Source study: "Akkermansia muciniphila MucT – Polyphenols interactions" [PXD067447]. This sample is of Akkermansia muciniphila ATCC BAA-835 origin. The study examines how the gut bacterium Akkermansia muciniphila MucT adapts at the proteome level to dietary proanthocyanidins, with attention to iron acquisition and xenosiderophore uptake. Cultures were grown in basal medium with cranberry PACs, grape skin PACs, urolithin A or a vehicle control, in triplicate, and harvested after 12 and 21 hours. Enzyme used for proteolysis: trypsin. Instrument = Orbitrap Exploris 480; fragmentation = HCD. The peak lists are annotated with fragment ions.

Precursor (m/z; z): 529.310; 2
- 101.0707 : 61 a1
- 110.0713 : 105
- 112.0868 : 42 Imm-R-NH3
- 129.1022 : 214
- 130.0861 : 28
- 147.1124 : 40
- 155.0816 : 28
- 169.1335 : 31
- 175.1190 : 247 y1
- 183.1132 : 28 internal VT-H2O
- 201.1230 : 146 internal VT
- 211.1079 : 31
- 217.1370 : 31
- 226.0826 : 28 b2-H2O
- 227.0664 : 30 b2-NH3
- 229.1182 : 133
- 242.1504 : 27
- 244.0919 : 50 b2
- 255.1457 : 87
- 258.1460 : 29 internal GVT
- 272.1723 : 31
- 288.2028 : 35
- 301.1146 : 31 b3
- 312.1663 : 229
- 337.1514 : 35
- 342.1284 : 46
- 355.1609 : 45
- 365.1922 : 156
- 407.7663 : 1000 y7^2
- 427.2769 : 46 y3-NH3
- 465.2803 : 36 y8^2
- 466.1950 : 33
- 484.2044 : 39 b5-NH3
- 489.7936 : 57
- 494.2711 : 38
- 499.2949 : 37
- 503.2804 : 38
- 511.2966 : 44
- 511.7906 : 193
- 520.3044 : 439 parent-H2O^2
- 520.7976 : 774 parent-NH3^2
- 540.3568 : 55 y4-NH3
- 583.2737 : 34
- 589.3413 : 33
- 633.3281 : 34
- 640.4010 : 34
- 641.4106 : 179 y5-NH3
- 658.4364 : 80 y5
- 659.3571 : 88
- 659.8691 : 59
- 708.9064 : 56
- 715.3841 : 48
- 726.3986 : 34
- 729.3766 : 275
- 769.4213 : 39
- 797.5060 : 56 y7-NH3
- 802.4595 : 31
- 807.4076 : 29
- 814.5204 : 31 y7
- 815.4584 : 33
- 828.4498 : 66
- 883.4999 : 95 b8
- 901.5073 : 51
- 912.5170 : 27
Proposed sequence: QDGVTLLRR
Confidence in the match: firm, 99%
Modifications: none; Cleavages seen: 5 of 8; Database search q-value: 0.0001; Source protein: Peptidase M16 domain protein (Amuc_0576, B2UPD6); Order not fixed by the main ion series: T5-R8